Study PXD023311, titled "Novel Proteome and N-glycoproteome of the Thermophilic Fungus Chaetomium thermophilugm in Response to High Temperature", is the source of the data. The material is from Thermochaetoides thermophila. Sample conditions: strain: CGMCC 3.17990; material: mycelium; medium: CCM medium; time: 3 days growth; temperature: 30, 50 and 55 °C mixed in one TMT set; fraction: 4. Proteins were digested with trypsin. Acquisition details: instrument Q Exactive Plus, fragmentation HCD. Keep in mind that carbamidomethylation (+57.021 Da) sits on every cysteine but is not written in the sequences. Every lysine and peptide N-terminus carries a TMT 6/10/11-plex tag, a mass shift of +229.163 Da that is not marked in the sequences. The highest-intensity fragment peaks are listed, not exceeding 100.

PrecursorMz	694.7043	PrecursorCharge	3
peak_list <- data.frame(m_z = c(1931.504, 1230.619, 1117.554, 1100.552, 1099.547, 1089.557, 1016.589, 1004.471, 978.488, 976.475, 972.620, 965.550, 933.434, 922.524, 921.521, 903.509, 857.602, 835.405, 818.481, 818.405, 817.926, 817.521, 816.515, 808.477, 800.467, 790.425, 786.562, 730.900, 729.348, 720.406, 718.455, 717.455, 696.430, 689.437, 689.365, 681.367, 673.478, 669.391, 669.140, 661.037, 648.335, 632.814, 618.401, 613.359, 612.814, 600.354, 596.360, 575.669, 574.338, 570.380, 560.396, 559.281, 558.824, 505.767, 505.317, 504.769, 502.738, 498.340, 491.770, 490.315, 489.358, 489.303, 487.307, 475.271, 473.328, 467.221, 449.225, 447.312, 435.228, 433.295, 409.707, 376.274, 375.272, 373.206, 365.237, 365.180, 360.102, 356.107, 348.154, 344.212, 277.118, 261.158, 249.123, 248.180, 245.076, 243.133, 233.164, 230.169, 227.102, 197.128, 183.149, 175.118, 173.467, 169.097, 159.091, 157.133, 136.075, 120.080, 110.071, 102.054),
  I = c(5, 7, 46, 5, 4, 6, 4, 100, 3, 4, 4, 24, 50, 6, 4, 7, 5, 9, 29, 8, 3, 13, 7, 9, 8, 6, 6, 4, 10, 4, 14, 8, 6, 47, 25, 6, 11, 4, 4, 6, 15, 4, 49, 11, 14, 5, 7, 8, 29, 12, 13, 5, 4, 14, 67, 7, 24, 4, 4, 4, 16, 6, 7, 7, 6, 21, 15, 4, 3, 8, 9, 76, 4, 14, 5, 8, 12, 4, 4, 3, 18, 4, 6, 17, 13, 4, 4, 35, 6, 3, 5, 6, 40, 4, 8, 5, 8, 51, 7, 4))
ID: GTSVDEDALFEALEK (high)
Modified residues: only the fixed ones | Chemical formula: C86[13C]8H150N18[15N]2O32 | Error: -1.1 ppm | Backbone bonds with an ion: 12 of 14 | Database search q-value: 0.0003 | Neutral mass: 2081.091 Da | Order not shown by the fragments: G1-S3
Peak annotations: 376.274 is y1, 505.317 is y2, 618.401 is y3, 689.437 is y4, 818.481 is y5, 965.550 is y6, 475.271 is b3, 574.338 is b4, 689.365 is b5, 818.405 is b6, 933.434 is b7, 1004.471 is b8, 1117.554 is b9, 487.307 is y2-H2O, 800.467 is y5-H2O, 1099.547 is b9-H2O, 976.475 is a8, 1089.557 is a9, 233.164 is internal LF-CO, 243.133 is internal LE, 245.076 is internal DE, 249.123 is internal FE-CO, 261.158 is internal LF, 277.118 is internal FE, 348.154 is internal FEA, 360.102 is internal DED, 102.054 is imm E, 120.080 is imm F, 230.169 is tag ion, 1100.552 is b9-H2O isotope